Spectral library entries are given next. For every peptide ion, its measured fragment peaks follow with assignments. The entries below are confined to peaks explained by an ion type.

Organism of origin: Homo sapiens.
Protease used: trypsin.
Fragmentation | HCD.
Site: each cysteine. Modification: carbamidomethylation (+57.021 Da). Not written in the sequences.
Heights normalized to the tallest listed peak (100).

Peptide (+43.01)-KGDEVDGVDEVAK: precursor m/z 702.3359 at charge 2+
129.102, 100% y1-H2O
147.112, 32% y1
218.149, 29% y2
130.086, 22% y1-NH3
832.398, 16% y8
102.055, 14% immonium E
717.375, 10% y7
327.129, 9% b3-NH3
200.139, 8% y2-H2O
1232.545, 8% y12
670.264, 7% b6-NH3
212.103, 7% b2-NH3
446.259, 5% y4
317.219, 5% y3
931.470, 4% y9
302.099, 3% internal-GDE
201.123, 3% y2-NH3
693.812, 3% precursor-NH3++
344.146, 3% b6++
272.123, 3% internal-VDG
401.164, 3% internal-GDEV
473.206, 2% b4
ID confidence: high, 99%

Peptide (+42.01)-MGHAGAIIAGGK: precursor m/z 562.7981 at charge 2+
261.155, 100% y3
332.192, 90% y4
680.318, 85% b7
567.233, 81% b6
129.102, 80% y1-H2O
757.456, 68% y9
686.419, 64% y8
340.143, 61% a3
204.134, 59% y2
368.138, 56% b3
147.113, 46% y1
445.276, 34% y5
496.197, 33% b5
447.760, 32% y10++
167.093, 30% internal-GH-CO
793.401, 29% b8
110.071, 27% immonium H
130.086, 26% y1-NH3
439.175, 26% b4
411.180, 21% a4
186.124, 16% y2-H2O
652.323, 16% a7
242.149, 14% internal-GAI
313.187, 13% internal-AGAI
558.359, 10% y6
539.238, 10% a6
894.512, 10% y10
231.079, 10% b2
476.270, 9% y11++
864.444, 9% b9
629.397, 9% y7
203.085, 7% a2
209.103, 6% internal-HA
951.529, 5% y11
553.790, 5% precursor-H2O++
921.455, 5% b10
187.108, 4% y2-NH3
355.234, 4% internal-GAII
195.088, 4% internal-GH
662.303, 4% b7-H2O
765.406, 4% a8
186.087, 4% internal-AGG
ID confidence: high, 99%

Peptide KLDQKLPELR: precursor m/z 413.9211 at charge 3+
514.302, 100% y4
288.205, 70% y2
175.120, 20% y1
627.388, 15% y5
357.216, 11% b3
485.276, 10% b4
417.249, 10% y3
613.372, 9% b5
244.094, 8% internal-DQ
257.654, 8% y4++
340.189, 8% b3-NH3
199.109, 7% internal-PE-CO
227.104, 7% internal-PE
497.273, 6% y4-NH3
467.264, 6% b4-H2O
468.246, 5% b4-NH3
224.178, 5% b2-H2O
271.179, 4% y2-NH3
339.205, 4% b3-H2O
755.477, 4% y6
225.162, 3% b2-NH3
242.188, 3% b2
370.247, 3% internal-QKL
158.093, 3% y1-NH3
357.178, 2% internal-LDQ
355.214, 2% b6-NH3++
596.350, 2% b5-NH3
229.120, 2% internal-LD
496.292, 2% y4-H2O
257.163, 2% internal-QK
372.190, 2% internal-DQK
399.238, 1% y3-H2O
214.192, 1% a2
433.274, 1% y7-H2O++
ID confidence: high, 99%